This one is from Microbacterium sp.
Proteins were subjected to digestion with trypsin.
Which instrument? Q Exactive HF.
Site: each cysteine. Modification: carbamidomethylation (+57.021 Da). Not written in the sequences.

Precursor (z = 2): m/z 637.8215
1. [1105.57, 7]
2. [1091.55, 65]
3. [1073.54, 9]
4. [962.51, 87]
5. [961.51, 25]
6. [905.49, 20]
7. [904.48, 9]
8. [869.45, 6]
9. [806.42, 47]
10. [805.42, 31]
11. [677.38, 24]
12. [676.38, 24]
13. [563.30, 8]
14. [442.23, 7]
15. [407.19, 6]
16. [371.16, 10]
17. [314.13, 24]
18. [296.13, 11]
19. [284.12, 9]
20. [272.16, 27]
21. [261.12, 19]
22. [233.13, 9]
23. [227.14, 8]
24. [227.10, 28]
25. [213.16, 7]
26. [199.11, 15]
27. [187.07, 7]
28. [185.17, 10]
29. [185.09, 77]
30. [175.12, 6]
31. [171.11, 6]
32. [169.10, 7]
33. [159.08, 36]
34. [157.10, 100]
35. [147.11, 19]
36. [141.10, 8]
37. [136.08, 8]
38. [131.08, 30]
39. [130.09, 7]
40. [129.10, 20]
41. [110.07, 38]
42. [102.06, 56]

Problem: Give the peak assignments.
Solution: {"y4": 407.19, "y5 +R": 563.30, "y6 +L": 676.38, "y7 +E": 805.42, "y9 +GV": 961.51, "b2 +SP": 185.09, "b3 +E": 314.13, "b4 +G": 371.16, "b3-H2O": 296.13, "a2": 157.10, "PEG internal": 284.12, "Imm-E": 102.06, "Imm-Y": 136.08}

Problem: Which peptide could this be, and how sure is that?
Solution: SPEGVELRPYAG, secure, 99%

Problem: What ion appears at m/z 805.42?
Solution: Ion: y7. m/z: 805.42. Corresponds to the last 7 residues (ELRPYAG), charge 1+.

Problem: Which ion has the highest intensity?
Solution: The annotation at m/z 157.10 is a2, which stands for the first 2 residues (SP), charge 1+, minus CO.